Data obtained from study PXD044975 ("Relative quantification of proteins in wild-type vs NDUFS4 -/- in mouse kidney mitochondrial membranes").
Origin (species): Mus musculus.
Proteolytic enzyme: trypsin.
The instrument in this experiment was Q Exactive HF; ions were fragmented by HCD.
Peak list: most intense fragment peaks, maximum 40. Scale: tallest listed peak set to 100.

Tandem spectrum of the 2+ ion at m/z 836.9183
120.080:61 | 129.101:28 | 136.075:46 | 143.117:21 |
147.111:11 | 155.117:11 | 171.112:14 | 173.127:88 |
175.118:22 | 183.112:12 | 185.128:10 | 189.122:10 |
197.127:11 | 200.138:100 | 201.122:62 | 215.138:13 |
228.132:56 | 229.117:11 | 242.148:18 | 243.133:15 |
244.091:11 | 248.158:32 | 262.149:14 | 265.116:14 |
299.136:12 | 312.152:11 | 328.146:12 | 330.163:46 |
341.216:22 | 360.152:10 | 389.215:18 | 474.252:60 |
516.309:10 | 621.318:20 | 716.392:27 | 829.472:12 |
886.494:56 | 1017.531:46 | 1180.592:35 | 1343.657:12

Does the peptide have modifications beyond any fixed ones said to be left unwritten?
The answer is no.

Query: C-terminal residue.
R (arginine).

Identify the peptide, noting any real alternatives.
SLEYYMGLAEELVR
How sure: very strong

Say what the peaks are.
y1 = 175.118, y4 = 516.309, y6 = 716.392, y7 = 829.472, y8 = 886.494, y9 = 1017.531, y10 = 1180.592, y11 = 1343.657, b2 = 201.122, b3 = 330.163, b2-H2O = 183.112, b3-H2O = 312.152, a2 = 173.127, int. GL-CO = 143.117, int. GL = 171.112, int. LA = 185.128, int. LE-CO = 215.138, int. GLA = 242.148, int. LE = 243.133, immonium Y = 136.075

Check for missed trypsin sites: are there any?
Zero missed sites.

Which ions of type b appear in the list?
b2 and b3.